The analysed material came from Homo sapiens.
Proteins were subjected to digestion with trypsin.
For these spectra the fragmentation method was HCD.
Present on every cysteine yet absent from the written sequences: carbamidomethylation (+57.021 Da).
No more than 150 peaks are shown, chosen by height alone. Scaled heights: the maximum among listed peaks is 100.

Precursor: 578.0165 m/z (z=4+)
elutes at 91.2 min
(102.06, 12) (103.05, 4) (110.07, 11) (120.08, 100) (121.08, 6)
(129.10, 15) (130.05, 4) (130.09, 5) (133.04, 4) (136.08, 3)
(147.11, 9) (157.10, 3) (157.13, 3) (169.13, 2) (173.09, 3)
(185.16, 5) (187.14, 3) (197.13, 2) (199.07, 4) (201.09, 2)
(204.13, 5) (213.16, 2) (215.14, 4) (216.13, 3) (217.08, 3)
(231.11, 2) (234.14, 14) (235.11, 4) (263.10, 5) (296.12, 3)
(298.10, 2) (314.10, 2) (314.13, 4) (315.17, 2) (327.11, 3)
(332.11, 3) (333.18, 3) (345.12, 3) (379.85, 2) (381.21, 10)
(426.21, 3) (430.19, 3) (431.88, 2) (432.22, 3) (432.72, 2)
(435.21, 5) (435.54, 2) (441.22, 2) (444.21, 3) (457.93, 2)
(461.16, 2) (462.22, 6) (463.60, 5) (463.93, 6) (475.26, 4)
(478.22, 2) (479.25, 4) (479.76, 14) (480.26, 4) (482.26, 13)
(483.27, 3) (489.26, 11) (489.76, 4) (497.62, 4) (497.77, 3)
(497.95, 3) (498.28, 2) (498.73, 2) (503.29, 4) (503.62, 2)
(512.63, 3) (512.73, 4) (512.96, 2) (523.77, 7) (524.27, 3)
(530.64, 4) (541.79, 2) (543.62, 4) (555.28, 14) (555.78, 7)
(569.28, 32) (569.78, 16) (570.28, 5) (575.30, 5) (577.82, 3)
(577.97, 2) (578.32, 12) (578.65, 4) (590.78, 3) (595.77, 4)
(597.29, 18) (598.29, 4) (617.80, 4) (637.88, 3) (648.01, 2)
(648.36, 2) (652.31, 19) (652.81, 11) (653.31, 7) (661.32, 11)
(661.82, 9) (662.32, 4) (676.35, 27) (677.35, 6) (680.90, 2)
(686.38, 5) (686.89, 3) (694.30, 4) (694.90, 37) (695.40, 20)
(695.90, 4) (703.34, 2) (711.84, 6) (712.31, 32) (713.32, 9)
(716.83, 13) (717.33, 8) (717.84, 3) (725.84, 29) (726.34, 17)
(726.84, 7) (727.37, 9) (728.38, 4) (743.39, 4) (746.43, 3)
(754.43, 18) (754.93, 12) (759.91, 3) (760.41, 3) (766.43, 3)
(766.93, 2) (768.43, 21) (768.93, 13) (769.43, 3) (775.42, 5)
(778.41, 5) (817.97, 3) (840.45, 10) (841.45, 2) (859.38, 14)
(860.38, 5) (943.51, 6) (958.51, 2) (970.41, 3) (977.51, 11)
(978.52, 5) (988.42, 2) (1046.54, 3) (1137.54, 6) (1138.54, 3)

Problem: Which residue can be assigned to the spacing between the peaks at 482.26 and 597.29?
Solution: Here the gap is 115.03, a match for aspartate (D) with its residue mass of 115.03.

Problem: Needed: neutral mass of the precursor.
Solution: With 1.00728 as the proton mass, (m/z − 1.00728) × 4 = 2308.037 Da.

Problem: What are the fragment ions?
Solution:
y1 +K	147.11
y2 +S	234.14
y3 +F	381.21
y4 +T	482.26
y5 +D	597.29
y6 +D	712.31
y7 +F	859.38
y7^2+	430.19
y8 +E	988.42
b6	727.37
b7 +L	840.45
b8 +H	977.51
b8^2+	489.26
b9 +C	1137.54
b9^2+	569.28
b9^3+	379.85
b10^2+ +P	617.80
b11^2+ +S	661.32
b11^3+	441.22
b12^2+ +E	725.84
y1-18	129.10
y1-17	130.09
y2-18	216.13
y6-18	694.30
y8-18	970.41
b11-18^2+	652.31
b12-18^2+	716.83
a2	157.13
SE-18 internal	199.07
SE internal	217.08
FS internal	235.11
FD internal	263.10
PSE-18 internal	296.12
HC internal	298.10
DDT-18 internal	314.10
PSE internal	314.13
CPS-18 internal	327.11
DDT internal	332.11
CPS internal	345.12
imm(E)	102.06
imm(H)	110.07
imm(F)	120.08
imm(C(cam))	133.04
imm(F) M+1	121.08
y4 M+1	483.27
b8^2+ M+1	489.76
b9^2+ M+1	569.78
b9^2+ M+2	570.28
y5 M+1	598.29
b11-18^2+ M+1	652.81
b11-18^2+ M+2	653.31
b11^2+ M+1	661.82
b11^2+ M+2	662.32
y6 M+1	713.32
b12-18^2+ M+1	717.33
b12-18^2+ M+2	717.84
b12^2+ M+1	726.34
b12^2+ M+2	726.84
b6 M+1	728.38
b7 M+1	841.45
y7 M+1	860.38
b8 M+1	978.52
b9 M+1	1138.54

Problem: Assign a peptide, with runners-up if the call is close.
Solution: IARQEELHCPSEFDDTFSK
Posterior probability: 99%

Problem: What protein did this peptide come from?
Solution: TBC1 domain family member 1 (TBC1D1, Q86TI0), residues 153 to 171.